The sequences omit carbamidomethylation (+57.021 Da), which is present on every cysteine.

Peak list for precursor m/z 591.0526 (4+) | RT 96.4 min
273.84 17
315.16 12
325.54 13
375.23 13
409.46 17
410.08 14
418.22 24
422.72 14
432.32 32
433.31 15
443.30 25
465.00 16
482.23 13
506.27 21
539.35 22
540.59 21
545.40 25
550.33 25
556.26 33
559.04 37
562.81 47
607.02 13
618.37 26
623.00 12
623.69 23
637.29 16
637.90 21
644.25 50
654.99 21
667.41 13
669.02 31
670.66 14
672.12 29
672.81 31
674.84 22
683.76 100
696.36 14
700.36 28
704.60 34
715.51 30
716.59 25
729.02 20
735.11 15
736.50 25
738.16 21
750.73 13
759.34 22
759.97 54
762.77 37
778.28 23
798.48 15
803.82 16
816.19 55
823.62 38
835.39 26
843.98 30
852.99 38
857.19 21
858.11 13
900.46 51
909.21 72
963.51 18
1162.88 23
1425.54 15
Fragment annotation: 909.21 y17++ or b16++, 432.32 y4, 715.51 y7, 545.40 y5, 759.34 y14++, 963.51 y9, 798.48 y8-H2O, 375.23 y3, 750.73 y14-H2O++
Shortlist:
#1 MYYSAVEPTKDIFTGLIGPMK 0.90
Elemental formula: C109H169N23O31S2
Precursor error: +0.7 ppm
Explained intensity: 14%
Species: Homo sapiens

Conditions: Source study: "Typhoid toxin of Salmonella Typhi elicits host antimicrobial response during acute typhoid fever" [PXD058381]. Origin (species): Homo sapiens. Sample conditions: material: blood plasma, immunodepleted of 14 abundant proteins. Enzyme: trypsin. Which instrument and fragmentation? LTQ Orbitrap Elite and CID. Fragment masses are of low resolution, good to about 0.5 m/z.